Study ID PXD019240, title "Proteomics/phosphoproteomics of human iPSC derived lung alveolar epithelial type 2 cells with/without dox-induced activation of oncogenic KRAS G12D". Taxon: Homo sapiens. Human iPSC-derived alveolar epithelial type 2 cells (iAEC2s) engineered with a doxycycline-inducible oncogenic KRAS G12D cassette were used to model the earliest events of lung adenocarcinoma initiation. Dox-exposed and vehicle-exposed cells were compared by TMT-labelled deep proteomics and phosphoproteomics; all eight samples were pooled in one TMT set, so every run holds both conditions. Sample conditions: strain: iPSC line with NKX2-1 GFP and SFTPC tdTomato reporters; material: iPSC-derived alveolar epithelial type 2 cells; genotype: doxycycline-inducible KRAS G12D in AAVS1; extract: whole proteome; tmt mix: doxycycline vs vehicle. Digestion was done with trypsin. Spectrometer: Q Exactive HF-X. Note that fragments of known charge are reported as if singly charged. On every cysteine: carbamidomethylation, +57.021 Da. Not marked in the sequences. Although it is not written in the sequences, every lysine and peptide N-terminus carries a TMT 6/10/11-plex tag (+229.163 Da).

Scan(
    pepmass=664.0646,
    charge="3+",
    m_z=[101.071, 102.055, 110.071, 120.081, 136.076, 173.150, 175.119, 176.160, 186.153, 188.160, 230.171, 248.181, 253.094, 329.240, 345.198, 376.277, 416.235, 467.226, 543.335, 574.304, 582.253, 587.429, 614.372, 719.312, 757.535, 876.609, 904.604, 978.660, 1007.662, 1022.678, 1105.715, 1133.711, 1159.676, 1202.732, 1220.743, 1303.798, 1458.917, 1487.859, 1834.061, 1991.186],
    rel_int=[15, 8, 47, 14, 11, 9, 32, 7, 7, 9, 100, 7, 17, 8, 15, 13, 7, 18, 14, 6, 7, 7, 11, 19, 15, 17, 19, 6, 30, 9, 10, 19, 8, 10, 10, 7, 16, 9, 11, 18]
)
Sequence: DAASVEKVLDQK
Confidence in the match: good, 90%
Theoretical neutral mass: 1989.1715 Da; Precursor error: +0.2 ppm; Share of listed intensity explained: 28%; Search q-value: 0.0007; Species: Homo sapiens; Precursor neutral mass: 1989.172 Da; Stretches of unproven order: A3-S4, V5-K7, V8-Q11
Matched peaks: y1 at 376.277; b1 at 345.198; b2 at 416.235; b4 at 574.304; b7 at 1159.676; immonium Q at 101.071; immonium E at 102.055; whole tag at 230.171